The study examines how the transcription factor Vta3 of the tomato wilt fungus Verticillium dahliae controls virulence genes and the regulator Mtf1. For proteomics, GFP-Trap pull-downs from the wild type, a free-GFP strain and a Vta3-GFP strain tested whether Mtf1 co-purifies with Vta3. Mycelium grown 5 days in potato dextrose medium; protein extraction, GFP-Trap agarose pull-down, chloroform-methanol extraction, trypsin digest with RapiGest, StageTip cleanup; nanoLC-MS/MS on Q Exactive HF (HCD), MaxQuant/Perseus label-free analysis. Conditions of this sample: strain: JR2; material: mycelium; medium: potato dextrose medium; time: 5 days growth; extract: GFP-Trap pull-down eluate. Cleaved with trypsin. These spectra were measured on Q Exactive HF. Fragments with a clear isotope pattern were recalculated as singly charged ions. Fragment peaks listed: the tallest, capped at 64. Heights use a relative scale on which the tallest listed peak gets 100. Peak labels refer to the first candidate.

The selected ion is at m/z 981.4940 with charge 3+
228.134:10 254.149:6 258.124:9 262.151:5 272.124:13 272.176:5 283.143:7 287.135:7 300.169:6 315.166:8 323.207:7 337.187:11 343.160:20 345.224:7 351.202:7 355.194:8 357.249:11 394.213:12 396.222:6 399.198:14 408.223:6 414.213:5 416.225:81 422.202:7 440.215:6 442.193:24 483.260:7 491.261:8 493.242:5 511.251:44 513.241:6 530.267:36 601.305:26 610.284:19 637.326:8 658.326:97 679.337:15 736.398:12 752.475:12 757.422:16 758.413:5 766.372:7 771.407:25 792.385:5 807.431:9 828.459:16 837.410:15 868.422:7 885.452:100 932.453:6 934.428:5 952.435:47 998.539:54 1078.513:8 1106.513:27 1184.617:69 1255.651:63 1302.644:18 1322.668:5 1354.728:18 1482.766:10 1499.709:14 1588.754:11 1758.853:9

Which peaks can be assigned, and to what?
y9 = 885.452, y7 = 658.326, y4 = 416.225, y11 = 1184.617, y12 = 1255.651, y10 = 998.539, b11 = 952.435, b6 = 511.251, y5 = 530.267, b13 = 1106.513, y6 = 601.305, y8 = 771.407, internal PASAD = 442.193, b4 = 343.160, y13 = 1354.728, b10 = 837.410, b8 = 679.337, b18-H2O = 1499.709, y4-NH3 = 399.198, b3 = 272.124, b19 = 1588.754, internal APAP = 337.187, internal LN = 228.134, internal AW = 258.124, b21 = 1758.853, internal PVGT = 355.194, a13 = 1078.513, a4 = 315.166, y10-NH3^2+ = 491.261, b9 = 766.372, y9-NH3 = 868.422, b5-H2O = 422.202, internal PGPV = 351.202, internal GTGA = 287.135, internal GPV = 254.149, b5 = 440.215, internal PGPVG = 408.223, y5-NH3 = 513.241, internal WL = 300.169, b11-H2O = 934.428, b6-H2O = 493.242, internal WLN = 414.213, y2 = 262.151, internal WL-CO = 272.176

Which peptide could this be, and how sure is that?
1. VGDAPAPASADPGPVGTGAVAWLNLGANPGSR (0.99)

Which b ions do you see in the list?
b3, b4, b5, b6, b8, b9, b10, b11, b13, b19 and b21.